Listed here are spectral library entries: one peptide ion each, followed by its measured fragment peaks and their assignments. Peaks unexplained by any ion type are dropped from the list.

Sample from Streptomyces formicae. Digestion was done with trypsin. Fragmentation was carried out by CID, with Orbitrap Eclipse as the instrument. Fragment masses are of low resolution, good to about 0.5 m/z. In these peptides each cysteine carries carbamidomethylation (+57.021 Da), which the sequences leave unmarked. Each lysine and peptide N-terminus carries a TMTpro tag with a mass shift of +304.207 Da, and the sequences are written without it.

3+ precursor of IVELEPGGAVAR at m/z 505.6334
246.1 2 y2
314.2 100 y7²⁺
345.2 1 y3
378.7 4 y8²⁺
380.2 21 b4²⁺
444.8 57 b5²⁺
473.3 4 y5
493.3 3 b6²⁺
517.3 4 b2
530.3 6 y6
627.4 56 y7
646.4 11 b3
756.4 2 y8
759.5 8 b4
760.6 5 b4 isotope
888.5 38 b5
889.6 24 b5 isotope
How sure: confident